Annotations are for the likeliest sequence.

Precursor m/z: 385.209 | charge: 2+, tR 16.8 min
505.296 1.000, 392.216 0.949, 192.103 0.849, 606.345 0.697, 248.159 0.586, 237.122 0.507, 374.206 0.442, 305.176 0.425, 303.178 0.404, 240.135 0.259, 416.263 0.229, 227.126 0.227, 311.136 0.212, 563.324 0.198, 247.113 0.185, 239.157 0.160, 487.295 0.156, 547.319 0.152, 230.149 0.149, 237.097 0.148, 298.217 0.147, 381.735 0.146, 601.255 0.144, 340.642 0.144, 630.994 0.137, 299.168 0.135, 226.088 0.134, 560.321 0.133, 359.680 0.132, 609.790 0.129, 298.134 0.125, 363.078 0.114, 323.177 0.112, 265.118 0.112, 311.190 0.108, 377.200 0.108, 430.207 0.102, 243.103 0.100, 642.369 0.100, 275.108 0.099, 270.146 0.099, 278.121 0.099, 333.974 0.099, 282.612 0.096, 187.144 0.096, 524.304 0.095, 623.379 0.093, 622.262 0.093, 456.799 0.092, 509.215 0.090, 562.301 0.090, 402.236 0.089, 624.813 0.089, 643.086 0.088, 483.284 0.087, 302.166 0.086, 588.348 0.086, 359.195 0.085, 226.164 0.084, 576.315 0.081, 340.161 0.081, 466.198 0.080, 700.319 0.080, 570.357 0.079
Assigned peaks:
230.149	y2-H2O
237.122	a2
248.159	y2
265.118	b2
305.176	y3
359.195	int. TLSG
374.206	y4-H2O
392.216	y4
487.295	y5-H2O
505.296	y5
606.345	y6
Possible sequences:
1. YTLSGTK | confident, 98%
Calculated monoisotopic mass: 768.4018 Da
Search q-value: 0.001
From protein: Glutaryl-CoA dehydrogenase, mitochondrial (Gcdh, A6IY64)
Protein positions: 213-219
Organism: Rattus norvegicus
Cleavage: one end was not made by the enzyme
Residues whose order the peaks leave open: T6-K7

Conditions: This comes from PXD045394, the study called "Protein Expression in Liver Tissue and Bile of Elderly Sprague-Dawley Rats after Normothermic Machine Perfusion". Organism of origin: Rattus norvegicus. The sample: strain: Sprague-Dawley; material: liver tissue. Protease used: trypsin. Spectrometer: impact II.